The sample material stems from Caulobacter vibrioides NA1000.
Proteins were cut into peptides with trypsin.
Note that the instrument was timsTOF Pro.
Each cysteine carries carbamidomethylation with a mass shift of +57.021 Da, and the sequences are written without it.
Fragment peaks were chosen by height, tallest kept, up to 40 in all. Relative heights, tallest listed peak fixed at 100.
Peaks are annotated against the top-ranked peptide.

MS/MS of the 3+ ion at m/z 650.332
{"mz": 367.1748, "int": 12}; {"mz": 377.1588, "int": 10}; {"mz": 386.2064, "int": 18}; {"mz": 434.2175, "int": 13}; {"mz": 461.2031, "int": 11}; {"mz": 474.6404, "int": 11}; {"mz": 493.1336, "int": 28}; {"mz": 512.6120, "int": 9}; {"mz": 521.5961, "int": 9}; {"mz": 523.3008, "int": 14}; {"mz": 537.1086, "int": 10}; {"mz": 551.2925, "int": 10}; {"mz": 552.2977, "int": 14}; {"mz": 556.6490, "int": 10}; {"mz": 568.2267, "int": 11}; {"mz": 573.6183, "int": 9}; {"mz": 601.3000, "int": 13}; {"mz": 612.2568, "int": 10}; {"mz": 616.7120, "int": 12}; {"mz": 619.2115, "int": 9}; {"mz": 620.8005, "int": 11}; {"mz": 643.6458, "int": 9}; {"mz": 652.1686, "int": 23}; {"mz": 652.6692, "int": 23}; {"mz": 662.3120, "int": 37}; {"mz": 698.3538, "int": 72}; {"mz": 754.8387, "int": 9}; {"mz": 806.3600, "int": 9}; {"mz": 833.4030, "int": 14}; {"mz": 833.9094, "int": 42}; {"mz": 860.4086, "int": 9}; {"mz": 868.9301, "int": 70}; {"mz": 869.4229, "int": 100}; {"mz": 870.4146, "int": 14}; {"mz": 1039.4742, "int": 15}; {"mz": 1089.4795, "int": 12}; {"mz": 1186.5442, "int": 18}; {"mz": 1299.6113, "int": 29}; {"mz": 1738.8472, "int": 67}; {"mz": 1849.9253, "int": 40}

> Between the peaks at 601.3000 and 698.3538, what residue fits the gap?
The separation is 97.0538, consistent with proline (P) at residue mass 97.0528.

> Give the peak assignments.
367.1748 -> internal TQH, 601.3000 -> y5, 662.3120 -> y11++, 698.3538 -> y6, 833.4030 -> y14++, 860.4086 -> y15-NH3++, 868.9301 -> y15++, 1089.4795 -> y9, 1186.5442 -> y10, 1849.9253 -> y16

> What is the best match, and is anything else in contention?
VIALTQHPDFEPTNPNR
Certainty: 99%

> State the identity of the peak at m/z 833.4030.
m/z 833.4030 is labelled y14++, which refers to the last 14 residues (LTQHPDFEPTNPNR), charge 2+.

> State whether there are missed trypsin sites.
There are none.

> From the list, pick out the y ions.
y5, y6, y9, y10, y11, y14, y15 and y16.